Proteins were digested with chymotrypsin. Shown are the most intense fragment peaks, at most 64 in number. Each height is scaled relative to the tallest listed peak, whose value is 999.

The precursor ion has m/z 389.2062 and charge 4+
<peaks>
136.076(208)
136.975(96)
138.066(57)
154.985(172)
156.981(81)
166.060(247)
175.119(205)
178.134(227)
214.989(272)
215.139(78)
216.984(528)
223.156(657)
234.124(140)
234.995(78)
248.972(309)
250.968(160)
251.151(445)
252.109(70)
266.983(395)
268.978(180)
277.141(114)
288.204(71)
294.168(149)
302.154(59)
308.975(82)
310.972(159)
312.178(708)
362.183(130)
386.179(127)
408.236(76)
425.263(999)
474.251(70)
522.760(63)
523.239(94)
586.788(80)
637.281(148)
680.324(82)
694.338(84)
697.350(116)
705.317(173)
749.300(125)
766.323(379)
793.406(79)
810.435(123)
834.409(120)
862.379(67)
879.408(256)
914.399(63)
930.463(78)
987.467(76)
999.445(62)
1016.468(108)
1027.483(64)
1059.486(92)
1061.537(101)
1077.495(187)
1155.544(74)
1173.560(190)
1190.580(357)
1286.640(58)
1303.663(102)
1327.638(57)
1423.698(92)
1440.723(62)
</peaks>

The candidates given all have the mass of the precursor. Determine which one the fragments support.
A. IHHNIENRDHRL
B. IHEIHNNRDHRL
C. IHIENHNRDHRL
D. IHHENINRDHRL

(C)
b and y ions matched in the spectrum: 6 for A, 7 for B, 9 for C and 6 for D.

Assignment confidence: 0.99
Ions assigned:
| m/z | ion |
|---|---|
| 223.156 | a2 |
| 251.151 | b2 |
| 288.204 | y2 |
| 386.179 | internal NRD |
| 408.236 | y3-NH3 |
| 425.263 | y3 |
| 474.251 | y7++ |
| 522.760 | y8-NH3++ |
| 523.239 | internal HNRD |
| 586.788 | y9-H2O++ |
| 793.406 | y6-NH3 |
| 810.435 | y6 |
| 930.463 | y7-NH3 |
| 1061.537 | y8 |
| 1173.560 | y9-NH3 |
| 1190.580 | y9 |
| 1286.640 | y10-NH3 |
| 1303.663 | y10 |
| 1423.698 | y11-NH3 |
| 1440.723 | y11 |